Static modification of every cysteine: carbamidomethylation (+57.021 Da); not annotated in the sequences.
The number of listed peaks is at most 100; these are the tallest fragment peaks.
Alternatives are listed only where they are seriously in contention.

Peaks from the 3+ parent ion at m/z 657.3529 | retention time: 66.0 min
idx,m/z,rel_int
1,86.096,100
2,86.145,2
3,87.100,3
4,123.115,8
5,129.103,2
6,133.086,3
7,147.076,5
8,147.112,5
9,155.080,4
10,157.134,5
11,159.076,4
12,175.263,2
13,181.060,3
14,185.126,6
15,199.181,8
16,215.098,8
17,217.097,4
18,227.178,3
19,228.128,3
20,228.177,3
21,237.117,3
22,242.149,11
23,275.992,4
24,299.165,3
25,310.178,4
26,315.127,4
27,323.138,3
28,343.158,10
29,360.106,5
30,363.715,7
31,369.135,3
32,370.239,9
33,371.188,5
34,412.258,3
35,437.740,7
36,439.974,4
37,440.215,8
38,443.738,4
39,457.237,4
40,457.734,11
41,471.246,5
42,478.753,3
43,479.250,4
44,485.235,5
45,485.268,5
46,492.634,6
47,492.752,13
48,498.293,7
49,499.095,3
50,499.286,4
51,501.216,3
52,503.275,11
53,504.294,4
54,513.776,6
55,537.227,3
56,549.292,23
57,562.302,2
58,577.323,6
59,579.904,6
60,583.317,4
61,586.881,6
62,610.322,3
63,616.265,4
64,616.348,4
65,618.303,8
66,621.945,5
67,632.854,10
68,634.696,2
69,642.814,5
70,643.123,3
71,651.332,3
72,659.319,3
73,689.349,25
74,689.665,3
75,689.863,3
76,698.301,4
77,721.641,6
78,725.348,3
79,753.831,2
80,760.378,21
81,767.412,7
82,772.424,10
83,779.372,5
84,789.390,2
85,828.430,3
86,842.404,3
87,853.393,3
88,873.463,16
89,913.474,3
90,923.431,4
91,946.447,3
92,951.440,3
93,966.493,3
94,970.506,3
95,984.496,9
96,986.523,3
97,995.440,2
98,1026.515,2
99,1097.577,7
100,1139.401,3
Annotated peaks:
86.10,L/I immonium
87.10,L/I immonium isotope
129.10,y1-H2O+
147.11,y1+
157.13,AL-CO internal
185.13,AL internal
242.15,b2+
315.13,AADG internal
343.16,ADGV internal
370.24,b3+
371.19,DAAL internal
457.24,b8++
485.27,y5-H2O+
492.75,b9++
503.28,y5+
549.29,b10++
618.30,y6+
689.35,y7+
760.38,y8+
873.46,y9+
966.49,b9-H2O+
984.50,b9+
1097.58,b10+
Sequence: IQKLDEDAALLAADGVAEK - almost certain
Modifications: none; Matched intensity: 48%; Backbone bonds with an ion: 10 of 18; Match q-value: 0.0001; Source protein: Large ribosomal subunit protein uL15 (rplO, I3R7N7)

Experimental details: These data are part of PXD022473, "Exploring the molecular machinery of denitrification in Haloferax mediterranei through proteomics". Organism: Haloferax mediterranei ATCC 33500. Proteins were digested with trypsin. For these spectra the fragmentation method was CID.